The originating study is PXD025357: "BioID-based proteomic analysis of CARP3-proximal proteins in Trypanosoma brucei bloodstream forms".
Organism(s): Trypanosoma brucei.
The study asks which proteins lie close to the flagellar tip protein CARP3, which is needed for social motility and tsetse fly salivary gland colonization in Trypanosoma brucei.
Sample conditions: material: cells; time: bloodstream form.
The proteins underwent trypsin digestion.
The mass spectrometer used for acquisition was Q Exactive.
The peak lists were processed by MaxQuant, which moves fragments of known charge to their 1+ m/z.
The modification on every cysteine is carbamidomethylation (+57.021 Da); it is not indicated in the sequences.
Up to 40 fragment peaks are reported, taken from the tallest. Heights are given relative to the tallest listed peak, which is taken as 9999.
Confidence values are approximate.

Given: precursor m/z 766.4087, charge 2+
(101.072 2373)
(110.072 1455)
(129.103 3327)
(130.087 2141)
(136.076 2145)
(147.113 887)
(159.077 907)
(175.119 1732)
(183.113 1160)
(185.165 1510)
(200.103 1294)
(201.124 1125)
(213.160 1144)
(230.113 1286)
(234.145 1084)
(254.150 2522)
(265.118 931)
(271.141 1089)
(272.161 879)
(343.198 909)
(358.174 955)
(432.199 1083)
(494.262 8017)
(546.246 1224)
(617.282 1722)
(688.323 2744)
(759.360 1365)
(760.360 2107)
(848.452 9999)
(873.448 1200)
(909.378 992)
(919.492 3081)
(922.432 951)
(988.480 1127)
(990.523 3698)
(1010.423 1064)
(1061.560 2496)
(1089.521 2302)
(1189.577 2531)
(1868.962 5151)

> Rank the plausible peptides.
ISAAQAAAPGSLPYSK
Estimated probability: 99%

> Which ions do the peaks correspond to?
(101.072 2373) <Imm-Q>
(110.072 1455) <unassigned>
(129.103 3327) <y1-H2O>
(130.087 2141) <y1-NH3>
(136.076 2145) <Imm-Y>
(147.113 887) <y1>
(159.077 907) <internal-SA>
(175.119 1732) <unassigned>
(183.113 1160) <b2-H2O>
(185.165 1510) <unassigned>
(200.103 1294) <internal-AQ>
(201.124 1125) <b2>
(213.160 1144) <unassigned>
(230.113 1286) <internal-SAA>
(234.145 1084) <y2>
(254.150 2522) <b3-H2O>
(265.118 931) <unassigned>
(271.141 1089) <internal-AAQ>
(272.161 879) <b3>
(343.198 909) <b4>
(358.174 955) <internal-SAAQ>
(432.199 1083) <unassigned>
(494.262 8017) <y4>
(546.246 1224) <unassigned>
(617.282 1722) <unassigned>
(688.323 2744) <unassigned>
(759.360 1365) <unassigned>
(760.360 2107) <unassigned>
(848.452 9999) <y8>
(873.448 1200) <unassigned>
(909.378 992) <unassigned>
(919.492 3081) <y9>
(922.432 951) <unassigned>
(988.480 1127) <unassigned>
(990.523 3698) <y10>
(1010.423 1064) <unassigned>
(1061.560 2496) <y11>
(1089.521 2302) <unassigned>
(1189.577 2531) <unassigned>
(1868.962 5151) <unassigned>

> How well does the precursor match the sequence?
theoretical_mz=766.4094; error=-0.9 ppm.